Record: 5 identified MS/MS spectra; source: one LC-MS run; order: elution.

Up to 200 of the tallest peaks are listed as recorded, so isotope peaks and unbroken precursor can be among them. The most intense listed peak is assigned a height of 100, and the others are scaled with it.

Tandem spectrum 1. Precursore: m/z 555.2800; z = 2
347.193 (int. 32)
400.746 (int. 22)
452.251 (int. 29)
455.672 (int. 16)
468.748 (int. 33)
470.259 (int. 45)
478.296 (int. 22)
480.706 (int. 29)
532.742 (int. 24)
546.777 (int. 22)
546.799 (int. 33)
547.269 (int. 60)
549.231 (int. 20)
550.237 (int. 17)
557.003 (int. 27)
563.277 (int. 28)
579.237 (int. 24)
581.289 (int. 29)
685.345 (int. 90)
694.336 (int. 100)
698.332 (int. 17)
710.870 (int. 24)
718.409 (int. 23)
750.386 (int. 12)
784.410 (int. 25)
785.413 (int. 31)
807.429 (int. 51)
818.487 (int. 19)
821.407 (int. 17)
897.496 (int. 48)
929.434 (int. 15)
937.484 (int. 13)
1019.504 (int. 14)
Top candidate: SSQLFAEAEK (confidence 90%)
Peak identities:
* 694.336 = y6
* 547.269 = y5
* 807.429 = y7
* 347.193 = y3
* 563.277 = b5

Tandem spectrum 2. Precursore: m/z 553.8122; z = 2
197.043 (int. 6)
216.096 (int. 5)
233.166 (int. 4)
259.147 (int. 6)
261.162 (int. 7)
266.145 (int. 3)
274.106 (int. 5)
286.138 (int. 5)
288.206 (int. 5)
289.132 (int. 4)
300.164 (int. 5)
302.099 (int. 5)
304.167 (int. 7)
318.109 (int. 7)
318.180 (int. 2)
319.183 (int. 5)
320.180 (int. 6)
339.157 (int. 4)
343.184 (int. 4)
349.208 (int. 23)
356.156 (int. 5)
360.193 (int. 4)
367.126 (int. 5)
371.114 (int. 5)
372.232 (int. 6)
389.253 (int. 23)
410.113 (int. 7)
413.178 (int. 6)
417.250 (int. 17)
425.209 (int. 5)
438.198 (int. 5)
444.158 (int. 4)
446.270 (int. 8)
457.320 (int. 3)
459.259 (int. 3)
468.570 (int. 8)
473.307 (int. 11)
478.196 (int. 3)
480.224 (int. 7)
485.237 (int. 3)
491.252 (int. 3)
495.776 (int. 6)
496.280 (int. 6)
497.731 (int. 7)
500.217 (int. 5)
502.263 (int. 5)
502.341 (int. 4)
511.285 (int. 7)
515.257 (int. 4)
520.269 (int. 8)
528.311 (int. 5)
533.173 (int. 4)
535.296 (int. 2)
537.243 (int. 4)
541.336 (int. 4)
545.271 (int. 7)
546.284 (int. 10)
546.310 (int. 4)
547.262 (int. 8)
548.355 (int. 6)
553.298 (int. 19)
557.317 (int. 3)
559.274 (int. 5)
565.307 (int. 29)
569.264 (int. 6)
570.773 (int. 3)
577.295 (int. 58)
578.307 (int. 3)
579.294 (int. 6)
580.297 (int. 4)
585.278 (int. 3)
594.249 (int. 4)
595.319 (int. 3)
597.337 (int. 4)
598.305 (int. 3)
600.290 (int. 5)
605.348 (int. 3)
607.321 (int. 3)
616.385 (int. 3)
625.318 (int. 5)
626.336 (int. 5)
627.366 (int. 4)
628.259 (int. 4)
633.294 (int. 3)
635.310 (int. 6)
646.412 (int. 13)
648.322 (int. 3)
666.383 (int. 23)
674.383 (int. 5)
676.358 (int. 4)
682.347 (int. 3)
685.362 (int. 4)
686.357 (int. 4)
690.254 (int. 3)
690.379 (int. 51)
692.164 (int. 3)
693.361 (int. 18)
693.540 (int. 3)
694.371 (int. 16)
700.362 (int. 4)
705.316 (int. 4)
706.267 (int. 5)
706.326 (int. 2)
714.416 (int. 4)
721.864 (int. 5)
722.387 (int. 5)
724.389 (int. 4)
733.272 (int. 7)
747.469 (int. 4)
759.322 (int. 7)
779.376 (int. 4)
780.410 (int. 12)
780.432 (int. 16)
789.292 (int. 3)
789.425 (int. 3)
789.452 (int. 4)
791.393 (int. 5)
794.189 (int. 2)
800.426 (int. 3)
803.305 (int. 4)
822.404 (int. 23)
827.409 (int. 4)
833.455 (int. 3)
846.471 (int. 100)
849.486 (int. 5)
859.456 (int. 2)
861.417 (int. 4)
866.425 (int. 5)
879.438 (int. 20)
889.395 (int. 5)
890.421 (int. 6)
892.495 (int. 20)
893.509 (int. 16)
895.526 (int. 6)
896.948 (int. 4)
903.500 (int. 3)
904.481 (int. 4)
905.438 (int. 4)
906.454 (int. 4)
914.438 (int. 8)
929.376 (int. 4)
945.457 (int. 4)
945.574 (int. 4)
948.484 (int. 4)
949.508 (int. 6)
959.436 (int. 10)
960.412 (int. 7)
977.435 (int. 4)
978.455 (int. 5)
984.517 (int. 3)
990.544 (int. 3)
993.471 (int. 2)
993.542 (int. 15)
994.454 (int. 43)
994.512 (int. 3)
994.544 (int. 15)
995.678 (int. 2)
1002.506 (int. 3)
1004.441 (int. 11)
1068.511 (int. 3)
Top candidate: IFGVIGTSGAGK (confidence 90%)
Peak identities:
* 846.471 = y10
* 577.295 = y7
* 690.379 = y8
* 389.253 = a4
* 417.250 = b4
* 993.542 = y11
* 994.544 = y11 M+1
* 520.269 = y6
* 261.162 = b2
* 304.167 = int FGV
* 502.263 = y6-H2O
* 233.166 = a2
* 789.452 = y9
* 903.500 = b10
* 318.180 = b3
Looks chimeric with: TNINLGFTTK (2+), giving y3 349.208, y4 496.280, y5 553.298, y6 666.383, y7 780.432, y8 893.509

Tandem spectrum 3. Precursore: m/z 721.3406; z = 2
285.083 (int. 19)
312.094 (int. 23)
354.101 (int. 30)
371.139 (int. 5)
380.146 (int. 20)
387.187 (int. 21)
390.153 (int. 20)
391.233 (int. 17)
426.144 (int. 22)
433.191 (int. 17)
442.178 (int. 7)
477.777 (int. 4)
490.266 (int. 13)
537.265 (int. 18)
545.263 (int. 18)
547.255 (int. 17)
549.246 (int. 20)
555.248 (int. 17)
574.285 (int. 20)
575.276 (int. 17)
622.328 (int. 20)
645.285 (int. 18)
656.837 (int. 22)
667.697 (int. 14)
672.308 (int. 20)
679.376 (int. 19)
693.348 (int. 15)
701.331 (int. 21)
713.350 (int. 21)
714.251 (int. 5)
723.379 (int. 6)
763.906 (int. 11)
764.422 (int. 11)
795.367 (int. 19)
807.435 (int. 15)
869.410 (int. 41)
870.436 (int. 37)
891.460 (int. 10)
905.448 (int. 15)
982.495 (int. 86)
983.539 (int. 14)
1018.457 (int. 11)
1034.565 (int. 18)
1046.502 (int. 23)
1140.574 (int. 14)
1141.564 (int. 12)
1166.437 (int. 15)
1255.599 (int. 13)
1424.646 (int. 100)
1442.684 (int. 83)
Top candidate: WDSALFANENFK (confidence 90%)
Peak identities:
* 982.495 = y8
* 869.410 = y7
* 537.265 = y4
* 555.248 = b5-H2O
* 1140.574 = y10
* 1255.599 = y11
* 442.178 = b4-H2O
* 371.139 = b3-H2O

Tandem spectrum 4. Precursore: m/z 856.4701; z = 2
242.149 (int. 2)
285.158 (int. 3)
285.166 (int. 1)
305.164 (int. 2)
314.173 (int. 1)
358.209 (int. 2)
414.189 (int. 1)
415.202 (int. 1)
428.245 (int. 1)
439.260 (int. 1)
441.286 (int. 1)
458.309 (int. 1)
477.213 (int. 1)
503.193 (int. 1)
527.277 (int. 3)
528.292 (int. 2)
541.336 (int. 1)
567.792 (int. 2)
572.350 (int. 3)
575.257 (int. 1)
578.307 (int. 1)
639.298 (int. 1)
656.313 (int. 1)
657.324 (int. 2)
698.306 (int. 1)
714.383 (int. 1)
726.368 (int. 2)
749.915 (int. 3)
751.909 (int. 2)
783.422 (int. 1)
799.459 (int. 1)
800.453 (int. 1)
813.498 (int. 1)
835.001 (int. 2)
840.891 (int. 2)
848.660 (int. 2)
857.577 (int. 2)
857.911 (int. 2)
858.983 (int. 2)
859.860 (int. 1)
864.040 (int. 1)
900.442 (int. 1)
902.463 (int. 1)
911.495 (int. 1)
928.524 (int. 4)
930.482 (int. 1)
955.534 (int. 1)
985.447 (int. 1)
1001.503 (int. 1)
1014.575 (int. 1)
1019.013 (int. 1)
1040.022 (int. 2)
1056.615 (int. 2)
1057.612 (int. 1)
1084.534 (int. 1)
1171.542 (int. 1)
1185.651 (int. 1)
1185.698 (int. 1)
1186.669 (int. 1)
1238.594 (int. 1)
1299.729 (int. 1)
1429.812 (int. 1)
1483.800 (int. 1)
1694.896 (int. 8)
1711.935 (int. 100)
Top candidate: NVAELEKDLQNLLGR (confidence 90%)
Peak identities:
* 1711.935 = precursor
* 928.524 = y8
* 749.915 = y13(2+)
* 285.158 = b3
* 527.277 = b5
* 572.350 = y5
* 1056.615 = y9
* 799.459 = y14(2+)
* 1185.651 = y10
* 639.298 = b6-NH3
* 911.495 = y8-NH3
* 458.309 = y4
* 656.313 = b6
* 441.286 = y4-NH3
* 1057.612 = y9 M+1
* 813.498 = y7
* 714.383 = y12(2+)

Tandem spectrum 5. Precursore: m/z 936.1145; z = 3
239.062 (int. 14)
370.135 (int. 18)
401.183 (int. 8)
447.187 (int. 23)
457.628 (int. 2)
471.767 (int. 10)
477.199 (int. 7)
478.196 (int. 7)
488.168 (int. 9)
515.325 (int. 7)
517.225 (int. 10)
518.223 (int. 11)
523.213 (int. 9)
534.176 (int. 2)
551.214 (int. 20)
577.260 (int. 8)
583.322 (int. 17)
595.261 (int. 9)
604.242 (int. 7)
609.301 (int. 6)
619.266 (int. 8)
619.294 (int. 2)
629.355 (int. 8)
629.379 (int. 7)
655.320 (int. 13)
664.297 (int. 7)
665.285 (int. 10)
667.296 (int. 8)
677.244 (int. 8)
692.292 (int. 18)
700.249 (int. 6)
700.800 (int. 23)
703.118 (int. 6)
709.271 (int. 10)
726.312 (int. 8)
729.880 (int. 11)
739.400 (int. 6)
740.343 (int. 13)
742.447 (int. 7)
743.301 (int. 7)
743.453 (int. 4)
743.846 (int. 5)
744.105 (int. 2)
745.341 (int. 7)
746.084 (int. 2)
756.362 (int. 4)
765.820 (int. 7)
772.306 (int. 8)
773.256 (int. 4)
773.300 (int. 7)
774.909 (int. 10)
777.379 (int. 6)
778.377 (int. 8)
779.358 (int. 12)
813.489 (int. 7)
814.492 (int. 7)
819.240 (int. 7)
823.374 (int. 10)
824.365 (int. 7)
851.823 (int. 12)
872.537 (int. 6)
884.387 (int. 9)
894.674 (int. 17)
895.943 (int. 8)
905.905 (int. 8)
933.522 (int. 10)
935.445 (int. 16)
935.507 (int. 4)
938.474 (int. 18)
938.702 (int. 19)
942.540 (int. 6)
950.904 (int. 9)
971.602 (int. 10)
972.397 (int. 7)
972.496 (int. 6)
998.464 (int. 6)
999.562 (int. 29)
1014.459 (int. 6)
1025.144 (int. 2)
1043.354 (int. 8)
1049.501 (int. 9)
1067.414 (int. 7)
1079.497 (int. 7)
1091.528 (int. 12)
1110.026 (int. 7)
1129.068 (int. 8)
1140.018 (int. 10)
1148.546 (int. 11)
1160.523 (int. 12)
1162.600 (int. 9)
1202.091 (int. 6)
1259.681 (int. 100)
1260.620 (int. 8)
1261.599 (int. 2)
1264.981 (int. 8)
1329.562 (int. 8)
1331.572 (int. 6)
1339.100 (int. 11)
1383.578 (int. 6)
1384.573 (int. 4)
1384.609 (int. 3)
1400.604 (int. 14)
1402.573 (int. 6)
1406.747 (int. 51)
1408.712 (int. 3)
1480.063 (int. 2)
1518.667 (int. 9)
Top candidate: DNSAYGYLSESAAAFPYGEALNNILR (confidence 99%)
Peak identities:
* 1259.681 = y11
* 1406.747 = y12
* 999.562 = y9
* 447.187 = int PYGE
* 551.214 = b5
* 370.135 = b4-H2O
* 1400.604 = b14
* 1091.528 = y20-NH3(2+)
* 518.223 = int PYGEA
* 471.767 = y8(2+)
* 774.909 = y14(2+)
* 1162.600 = y10
* 523.213 = a5
* 884.387 = b8
* 1329.562 = b13
* 629.379 = y5
* 742.447 = y6
* 515.325 = y4
* 813.489 = y7
* 814.492 = y7 M+1
* 942.540 = y8
* 1383.578 = b14-NH3
* 739.400 = y13(2+)
* 743.453 = y6 M+1
* 1384.573 = b14-NH3 M+1
* 534.176 = b5-NH3

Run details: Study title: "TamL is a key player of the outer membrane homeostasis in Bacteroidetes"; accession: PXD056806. The sample was sourced from Flavobacterium johnsoniae. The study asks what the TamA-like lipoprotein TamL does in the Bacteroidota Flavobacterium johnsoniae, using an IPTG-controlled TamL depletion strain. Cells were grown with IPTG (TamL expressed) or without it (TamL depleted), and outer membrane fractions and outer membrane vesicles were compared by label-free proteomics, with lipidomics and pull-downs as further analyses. Experimental condition: medium: CYE medium. Protein digestion was performed with trypsin. MS/MS acquired on timsTOF Pro.